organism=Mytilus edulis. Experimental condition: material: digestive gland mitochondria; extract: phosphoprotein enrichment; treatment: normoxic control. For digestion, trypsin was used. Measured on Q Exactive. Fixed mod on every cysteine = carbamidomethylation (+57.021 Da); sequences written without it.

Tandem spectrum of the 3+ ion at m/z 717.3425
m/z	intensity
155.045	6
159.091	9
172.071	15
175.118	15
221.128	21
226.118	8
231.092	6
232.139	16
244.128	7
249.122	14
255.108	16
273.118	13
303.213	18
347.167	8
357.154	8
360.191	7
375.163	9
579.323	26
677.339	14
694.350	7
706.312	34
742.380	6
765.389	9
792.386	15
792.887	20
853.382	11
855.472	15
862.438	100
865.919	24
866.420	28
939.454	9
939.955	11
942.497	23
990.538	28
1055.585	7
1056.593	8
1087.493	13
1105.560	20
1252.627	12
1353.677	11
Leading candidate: GNTFFTETFDKPADFEKR, probability 99%
Formula: C98H140N24O31
Theoretical neutral mass: 2149.0116 Da
Mass error: -2.8 ppm
Share of listed intensity explained: 71%
Bond coverage: 14 of 17
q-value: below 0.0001
From protein: CANX (MEDL_52461, A0A8S3U3S3)
Observed mass: 2149.006 Da
What each peak is: 155.05 (b2-NH3), 172.07 (b2), 175.12 (y1), 221.13 (internal TF-CO), 244.13 (internal DK), 249.12 (internal TF), 255.11 (b3-H2O), 273.12 (b3), 303.21 (y2), 579.32 (y4), 677.34 (y11 2+), 694.35 (y5), 765.39 (y6), 792.39 (y13 2+), 792.89 (y13 2+ isotope), 862.44 (y7), 865.92 (y14 2+), 866.42 (y14 2+ isotope), 939.45 (y15 2+), 939.96 (y15 2+ isotope), 990.54 (y8), 1105.56 (y9), 1252.63 (y10), 1353.68 (y11)